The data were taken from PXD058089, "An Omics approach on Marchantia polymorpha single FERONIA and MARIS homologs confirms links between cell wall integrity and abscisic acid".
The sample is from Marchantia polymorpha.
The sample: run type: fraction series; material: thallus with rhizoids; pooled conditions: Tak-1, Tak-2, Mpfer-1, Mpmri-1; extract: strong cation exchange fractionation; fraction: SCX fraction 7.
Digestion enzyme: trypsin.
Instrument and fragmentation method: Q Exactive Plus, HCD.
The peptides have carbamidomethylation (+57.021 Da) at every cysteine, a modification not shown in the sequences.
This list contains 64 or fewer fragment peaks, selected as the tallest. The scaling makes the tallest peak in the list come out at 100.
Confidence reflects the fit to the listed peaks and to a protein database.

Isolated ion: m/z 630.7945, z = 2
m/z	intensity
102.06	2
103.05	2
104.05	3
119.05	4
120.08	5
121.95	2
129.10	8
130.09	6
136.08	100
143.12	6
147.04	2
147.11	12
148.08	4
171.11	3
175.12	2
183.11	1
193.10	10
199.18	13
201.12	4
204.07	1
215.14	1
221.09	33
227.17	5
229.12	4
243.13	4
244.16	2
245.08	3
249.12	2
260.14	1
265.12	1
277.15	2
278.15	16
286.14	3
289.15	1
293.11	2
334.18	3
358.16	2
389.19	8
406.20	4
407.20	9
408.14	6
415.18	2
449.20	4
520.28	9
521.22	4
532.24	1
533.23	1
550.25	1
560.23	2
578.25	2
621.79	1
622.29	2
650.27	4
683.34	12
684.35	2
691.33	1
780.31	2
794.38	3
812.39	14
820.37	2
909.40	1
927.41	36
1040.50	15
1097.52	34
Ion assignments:
m/z 102.06: E immonium
m/z 104.05: M immonium
m/z 129.10: y1-H2O
m/z 130.09: y1-NH3
m/z 136.08: Y immonium
m/z 143.12: GL-CO internal
m/z 147.11: y1
m/z 171.11: GL internal
m/z 193.10: a2
m/z 201.12: LD-CO internal
m/z 215.14: LE-CO internal
m/z 221.09: b2
m/z 229.12: LD internal
m/z 243.13: LE internal
m/z 245.08: DE internal
m/z 260.14: y2-H2O
m/z 265.12: EY-CO internal
m/z 277.15: YL internal
m/z 278.15: y2
m/z 286.14: GLD internal
m/z 293.11: EY internal
m/z 334.18: b3
m/z 358.16: LDE internal
m/z 389.19: y3-H2O
m/z 406.20: EYL internal
m/z 407.20: y3
m/z 408.14: DEY internal
m/z 415.18: GLDE internal
m/z 449.20: b4
m/z 520.28: y4
m/z 521.22: LDEY internal
m/z 550.25: a5
m/z 560.23: b5-H2O
m/z 578.25: b5
m/z 621.79: precursor-H2O++
m/z 683.34: y5
m/z 794.38: y6-H2O
m/z 812.39: y6
m/z 909.40: y7-H2O
m/z 927.41: y7
m/z 1040.50: y8
m/z 1097.52: y9
Likeliest peptide: YGLDEYLEMK 0.99
Elemental formula: C57H85N11O19S
Monoisotopic mass: 1259.5744 Da
Error: +0.0 ppm